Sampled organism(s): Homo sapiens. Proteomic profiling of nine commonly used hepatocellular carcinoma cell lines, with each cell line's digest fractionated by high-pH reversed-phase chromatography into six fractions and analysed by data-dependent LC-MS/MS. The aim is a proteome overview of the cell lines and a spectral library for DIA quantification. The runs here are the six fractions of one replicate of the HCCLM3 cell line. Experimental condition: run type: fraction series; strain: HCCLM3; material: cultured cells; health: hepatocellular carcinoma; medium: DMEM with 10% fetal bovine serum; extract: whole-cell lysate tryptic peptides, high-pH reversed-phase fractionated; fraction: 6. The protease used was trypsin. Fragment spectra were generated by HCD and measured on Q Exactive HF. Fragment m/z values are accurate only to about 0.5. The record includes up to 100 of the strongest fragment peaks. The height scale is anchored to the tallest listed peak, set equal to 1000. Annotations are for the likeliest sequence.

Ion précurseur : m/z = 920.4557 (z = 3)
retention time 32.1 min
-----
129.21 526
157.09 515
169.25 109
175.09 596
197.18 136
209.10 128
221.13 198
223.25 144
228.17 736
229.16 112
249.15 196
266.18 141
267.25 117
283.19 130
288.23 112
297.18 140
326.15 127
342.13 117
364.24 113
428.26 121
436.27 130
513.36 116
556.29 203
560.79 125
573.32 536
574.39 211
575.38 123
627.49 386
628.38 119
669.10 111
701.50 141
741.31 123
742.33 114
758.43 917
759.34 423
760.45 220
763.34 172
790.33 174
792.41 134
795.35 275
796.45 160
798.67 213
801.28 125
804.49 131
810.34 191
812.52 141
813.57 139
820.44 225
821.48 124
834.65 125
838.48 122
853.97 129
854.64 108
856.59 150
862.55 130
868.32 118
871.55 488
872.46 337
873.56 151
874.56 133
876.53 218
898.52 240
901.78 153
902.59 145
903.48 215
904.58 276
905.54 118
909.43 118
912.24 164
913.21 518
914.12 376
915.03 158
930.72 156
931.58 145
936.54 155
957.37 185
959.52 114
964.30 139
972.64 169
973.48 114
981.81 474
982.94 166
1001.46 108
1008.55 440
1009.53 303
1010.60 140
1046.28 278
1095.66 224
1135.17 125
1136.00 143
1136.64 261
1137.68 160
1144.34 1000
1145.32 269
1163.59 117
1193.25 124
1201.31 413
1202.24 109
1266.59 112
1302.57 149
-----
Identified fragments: 129.21 a2, 157.09 b2, 175.09 y1, 228.17 b3, 288.23 y2, 436.27 y8^2, 556.29 y5-NH3, 573.32 y5, 574.39 y5 13C, 701.50 y6, 758.43 y7, 759.34 y7 13C, 812.52 b16^2, 820.44 b8, 821.48 b8 13C, 871.55 y8, 872.46 y8 13C, 876.53 b17^2, 957.37 b9, 1001.46 b19^2, 1008.55 y9, 1009.53 y9 13C, 1046.28 y19^2, 1095.66 y20^2, 1136.64 y10, 1137.68 y10 13C, 1144.34 y21^2, 1201.31 y22^2, 1266.59 y23^2
First choice: GVAMNPVEHPFGGGNHQHIGKPSTIR with a sodium ion in place of a proton (+21.982 Da) (unlocalised)
Conf.: 90%
Protein: Large ribosomal subunit protein uL2 (RPL8, P62917)
Location: 201-226